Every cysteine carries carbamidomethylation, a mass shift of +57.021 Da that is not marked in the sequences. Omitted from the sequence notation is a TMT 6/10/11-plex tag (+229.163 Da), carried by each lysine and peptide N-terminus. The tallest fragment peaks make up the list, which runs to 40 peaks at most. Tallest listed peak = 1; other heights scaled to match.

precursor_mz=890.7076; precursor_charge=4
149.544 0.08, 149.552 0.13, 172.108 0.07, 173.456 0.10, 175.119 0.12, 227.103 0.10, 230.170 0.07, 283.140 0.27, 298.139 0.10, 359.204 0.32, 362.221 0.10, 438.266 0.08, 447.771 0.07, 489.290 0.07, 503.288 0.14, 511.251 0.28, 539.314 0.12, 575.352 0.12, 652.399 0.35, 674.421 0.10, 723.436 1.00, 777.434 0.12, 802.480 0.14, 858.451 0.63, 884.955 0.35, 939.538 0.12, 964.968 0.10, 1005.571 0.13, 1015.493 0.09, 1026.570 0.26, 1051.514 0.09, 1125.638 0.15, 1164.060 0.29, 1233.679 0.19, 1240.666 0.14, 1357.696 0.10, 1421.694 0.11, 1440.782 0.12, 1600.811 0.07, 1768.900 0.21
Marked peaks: y1 +R at 175.119, y5 at 575.352, y6 +V at 674.421, y7 +Q at 802.480, y8 +H at 939.538, y9 +S at 1026.570, y10 +V at 1125.638, y11 +D at 1240.666, y13 +SL at 1440.782, y14 +C at 1600.811, y16 +PA at 1768.900, y16++ at 884.955, y17++ +C at 964.968, y18++ +T at 1015.493, y21++ +PEA at 1164.060, b2 +AH at 438.266, b3 +T at 539.314, b4 +L at 652.399, b5 +A at 723.436, b5++ at 362.221, b8 +PGQ at 1005.571, b8++ at 503.288, b10 +ID at 1233.679, b18-H2O++ at 1051.514, int(PE) at 227.103, int(PGQ) at 283.140, int(PEA) at 298.139, int(PGQID) at 511.251, cleaved tag at 230.170
Proposed sequence: AHTLAPGQIDPEATCPACSLDVSHQVSTLVR (fairly confident)
Elemental formula: C148[13C]4H248N43[15N]O50S2 | Cleavages seen: 19 of 30 | Order not fixed by the main ion series: A1-H2, P6-Q8, I9-D10, P11-A13, P16-A17, S19-L20, S27-V30

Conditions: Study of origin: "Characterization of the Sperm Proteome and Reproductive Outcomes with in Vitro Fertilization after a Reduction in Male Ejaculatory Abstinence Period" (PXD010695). The origin of the sample is Homo sapiens. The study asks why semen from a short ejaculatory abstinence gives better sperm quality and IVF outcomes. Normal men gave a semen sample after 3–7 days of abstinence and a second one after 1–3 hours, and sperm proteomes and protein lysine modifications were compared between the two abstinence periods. The sample: material: sperm from semen; clinical group: normal. Enzyme used for proteolysis: trypsin. Acquired on Orbitrap Fusion with HCD.